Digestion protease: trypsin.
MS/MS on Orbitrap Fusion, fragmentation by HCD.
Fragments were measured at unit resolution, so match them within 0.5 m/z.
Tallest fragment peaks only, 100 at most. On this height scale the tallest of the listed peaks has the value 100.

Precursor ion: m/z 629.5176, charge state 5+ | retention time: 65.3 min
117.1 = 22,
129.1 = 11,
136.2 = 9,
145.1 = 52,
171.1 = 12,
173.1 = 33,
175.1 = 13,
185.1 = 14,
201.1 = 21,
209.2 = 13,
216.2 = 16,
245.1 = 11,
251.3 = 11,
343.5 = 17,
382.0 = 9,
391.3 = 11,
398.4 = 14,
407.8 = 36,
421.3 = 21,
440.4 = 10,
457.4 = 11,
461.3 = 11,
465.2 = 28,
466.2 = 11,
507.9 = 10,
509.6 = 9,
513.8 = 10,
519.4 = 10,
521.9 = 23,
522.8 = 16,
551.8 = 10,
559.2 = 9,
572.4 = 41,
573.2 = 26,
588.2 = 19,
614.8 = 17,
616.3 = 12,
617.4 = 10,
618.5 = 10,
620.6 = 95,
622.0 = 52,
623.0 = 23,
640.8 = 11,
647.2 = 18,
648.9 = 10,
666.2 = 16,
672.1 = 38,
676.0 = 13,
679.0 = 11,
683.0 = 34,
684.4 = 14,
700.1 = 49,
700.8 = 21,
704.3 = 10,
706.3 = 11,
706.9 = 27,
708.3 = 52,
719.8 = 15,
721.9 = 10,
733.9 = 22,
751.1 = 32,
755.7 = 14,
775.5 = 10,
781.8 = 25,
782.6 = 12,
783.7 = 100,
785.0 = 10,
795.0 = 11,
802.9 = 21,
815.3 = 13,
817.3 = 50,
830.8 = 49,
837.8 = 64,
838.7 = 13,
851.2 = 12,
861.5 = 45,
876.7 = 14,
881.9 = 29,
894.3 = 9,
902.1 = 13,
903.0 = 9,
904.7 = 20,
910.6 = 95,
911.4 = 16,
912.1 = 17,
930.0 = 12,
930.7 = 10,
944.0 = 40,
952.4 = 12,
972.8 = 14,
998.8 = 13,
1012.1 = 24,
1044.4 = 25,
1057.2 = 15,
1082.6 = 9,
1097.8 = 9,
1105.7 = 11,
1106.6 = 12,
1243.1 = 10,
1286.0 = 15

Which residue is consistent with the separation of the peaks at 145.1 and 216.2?
The spacing comes out at 71.1. That corresponds to alanine (A), residue mass 71.0.

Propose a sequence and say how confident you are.
SGATVFAYHVDHPEAYGVVTLDESGRPLR
Estimated confidence: confident, 99%
Other possibilities: none found

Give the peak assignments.
m/z 117.1: a2
m/z 136.2: immonium Y
m/z 145.1: b2
m/z 175.1: y1
m/z 216.2: b3
m/z 343.5: y6++
m/z 407.8: y7++
m/z 572.4: y10++
m/z 616.3: b7-H2O
m/z 620.6: y17+++
m/z 622.0: y11++
m/z 700.1: y13++
m/z 781.8: y14++
m/z 817.3: y15++
m/z 837.8: y22+++
m/z 861.5: y23+++
m/z 902.1: b17++
m/z 930.0: y17++
m/z 998.8: y18++
m/z 1105.7: y20++

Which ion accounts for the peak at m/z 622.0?
m/z: 622.0 | Ion: y11++ | Description: the last 11 residues (VTLDESGRPLR), charge 2+

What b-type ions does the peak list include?
b2, b3 and b17.

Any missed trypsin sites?
Missed cleavages: none.

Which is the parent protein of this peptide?
Glucose-1-phosphate thymidylyltransferase (rfbA, A0AAX3WPQ6), residues 128 to 156.